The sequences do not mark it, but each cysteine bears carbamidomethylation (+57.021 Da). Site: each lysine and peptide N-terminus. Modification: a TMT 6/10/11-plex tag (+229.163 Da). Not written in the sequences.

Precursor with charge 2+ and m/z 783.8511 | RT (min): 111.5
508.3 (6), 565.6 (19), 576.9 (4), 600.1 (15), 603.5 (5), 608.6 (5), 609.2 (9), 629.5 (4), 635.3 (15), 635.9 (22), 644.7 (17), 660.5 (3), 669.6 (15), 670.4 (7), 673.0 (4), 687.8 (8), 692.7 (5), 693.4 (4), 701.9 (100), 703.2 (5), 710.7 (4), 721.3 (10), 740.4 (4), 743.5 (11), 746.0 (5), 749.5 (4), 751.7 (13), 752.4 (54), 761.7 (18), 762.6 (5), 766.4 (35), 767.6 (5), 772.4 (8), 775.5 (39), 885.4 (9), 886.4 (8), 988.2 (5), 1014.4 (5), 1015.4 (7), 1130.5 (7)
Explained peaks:
635.3  b3
772.4  b4
885.4  b5
1014.4  b6
565.6  b7^2+
Call: EEM[+15.9949]HLEDSANF, very strong
Modifications: oxidation on M3; Calculated mass: 1565.6871 Da; Share of listed intensity explained: 10%; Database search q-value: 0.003; Neutral mass: 1565.688 Da; Order not shown by the fragments: E1-M3, S8-F11

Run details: Organism of origin: Rattus norvegicus. Recorded for this sample: strain: Han Wistar (RjHan:WI); time: 12 weeks on diet; diet: CDAA and CSAA animals mixed in one TMT plex. Enzymatic digestion was performed using trypsin. These are CID spectra acquired on Orbitrap Fusion Lumos. MS2 resolution: low (0.5 m/z tolerance).